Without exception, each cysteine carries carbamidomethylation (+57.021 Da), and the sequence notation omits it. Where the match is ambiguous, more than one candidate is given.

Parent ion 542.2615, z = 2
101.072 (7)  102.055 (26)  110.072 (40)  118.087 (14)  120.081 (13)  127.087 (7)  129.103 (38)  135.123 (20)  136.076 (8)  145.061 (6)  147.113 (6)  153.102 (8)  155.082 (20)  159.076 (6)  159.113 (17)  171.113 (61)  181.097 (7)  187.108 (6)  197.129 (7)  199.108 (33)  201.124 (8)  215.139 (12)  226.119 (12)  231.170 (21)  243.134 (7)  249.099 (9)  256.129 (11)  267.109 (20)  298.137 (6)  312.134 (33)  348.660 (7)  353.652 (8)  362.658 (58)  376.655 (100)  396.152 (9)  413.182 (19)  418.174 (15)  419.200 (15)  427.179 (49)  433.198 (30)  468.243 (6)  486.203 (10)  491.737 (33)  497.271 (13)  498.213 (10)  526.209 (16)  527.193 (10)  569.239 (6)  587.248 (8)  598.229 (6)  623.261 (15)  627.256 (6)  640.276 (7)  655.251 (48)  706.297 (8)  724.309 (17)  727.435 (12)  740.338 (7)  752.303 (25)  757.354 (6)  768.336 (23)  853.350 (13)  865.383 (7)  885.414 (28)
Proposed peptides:
1. TPGAMEHELV, 99%
Modifications: none
Bond coverage: 8 of 9
Annotation:
101.072 (7)(?)  102.055 (26)(imm E)  110.072 (40)(imm H)  118.087 (14)(y1+)  120.081 (13)(?)  127.087 (7)(?)  129.103 (38)(?)  135.123 (20)(?)  136.076 (8)(?)  145.061 (6)(?)  147.113 (6)(?)  153.102 (8)(?)  155.082 (20)(?)  159.076 (6)(?)  159.113 (17)(?)  171.113 (61)(a2+)  181.097 (7)(b2-H2O+)  187.108 (6)(?)  197.129 (7)(?)  199.108 (33)(b2+)  201.124 (8)(?)  215.139 (12)(?)  226.119 (12)(int PGA)  231.170 (21)(y2+)  243.134 (7)(?)  249.099 (9)(?)  256.129 (11)(b3+)  267.109 (20)(?)  298.137 (6)(?)  312.134 (33)(?)  348.660 (7)(?)  353.652 (8)(b7-H2O++)  362.658 (58)(b7++)  376.655 (100)(?)  396.152 (9)(int EHE)  413.182 (19)(?)  418.174 (15)(b8-H2O++)  419.200 (15)(?)  427.179 (49)(b8++)  433.198 (30)(?)  468.243 (6)(?)  486.203 (10)(int PGAME)  491.737 (33)(y9++)  497.271 (13)(y4+)  498.213 (10)(?)  526.209 (16)(?)  527.193 (10)(int MEHE)  569.239 (6)(b6-H2O+)  587.248 (8)(b6+)  598.229 (6)(?)  623.261 (15)(int PGAMEH)  627.256 (6)(?)  640.276 (7)(?)  655.251 (48)(?)  706.297 (8)(b7-H2O+)  724.309 (17)(b7+)  727.435 (12)(?)  740.338 (7)(?)  752.303 (25)(?)  757.354 (6)(y6+)  768.336 (23)(?)  853.350 (13)(b8+)  865.383 (7)(?)  885.414 (28)(y8+)

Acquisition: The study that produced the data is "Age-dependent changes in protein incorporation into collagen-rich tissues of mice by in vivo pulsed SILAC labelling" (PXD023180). The sample material stems from Mus musculus. The sample: treatment: pulsed SILAC heavy lysine diet. Digestion was done with trypsin. Fragmentation technique: HCD.